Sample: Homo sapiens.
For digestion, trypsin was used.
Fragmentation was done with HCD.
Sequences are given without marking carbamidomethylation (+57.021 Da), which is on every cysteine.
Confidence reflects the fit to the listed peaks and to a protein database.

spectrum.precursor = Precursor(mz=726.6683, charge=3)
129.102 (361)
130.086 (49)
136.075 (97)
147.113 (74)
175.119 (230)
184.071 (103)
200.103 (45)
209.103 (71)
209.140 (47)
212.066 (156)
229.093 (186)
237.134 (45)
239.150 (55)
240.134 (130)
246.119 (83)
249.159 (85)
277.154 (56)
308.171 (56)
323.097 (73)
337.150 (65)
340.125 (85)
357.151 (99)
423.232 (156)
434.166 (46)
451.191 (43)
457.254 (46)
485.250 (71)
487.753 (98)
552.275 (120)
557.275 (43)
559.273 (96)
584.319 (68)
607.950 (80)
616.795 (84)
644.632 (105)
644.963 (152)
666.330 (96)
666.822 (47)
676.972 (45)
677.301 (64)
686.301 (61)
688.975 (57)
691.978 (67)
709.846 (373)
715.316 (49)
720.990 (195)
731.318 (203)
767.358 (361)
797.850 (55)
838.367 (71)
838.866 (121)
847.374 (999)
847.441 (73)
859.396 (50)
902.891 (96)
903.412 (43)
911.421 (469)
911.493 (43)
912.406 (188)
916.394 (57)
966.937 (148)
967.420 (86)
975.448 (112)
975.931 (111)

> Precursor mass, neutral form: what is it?
That works out to 2176.983 Da: (m/z − 1.00728) × 3.

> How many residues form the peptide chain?
Number of residues: 18.

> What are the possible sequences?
{"NNQKCDSVEEETGINRER": "firm"}

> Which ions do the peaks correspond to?
175.12 y_1
423.23 y_7++
487.75 y_8++
552.28 y_9++
616.80 y_10++
666.33 y_11++
709.85 y_12++
767.36 y_13++
847.37 y_14++
911.42 y_15++
607.95 y_15+++
975.45 y_16++
229.09 b_2
357.15 b_3
485.25 b_4
557.28 y_4-NH3
838.37 y_14-H2O++
838.87 y_14-NH3++
966.94 y_16-NH3++
212.07 b_2-NH3
340.13 b_3-NH3
457.25 a_4
720.99 precursor-NH3+++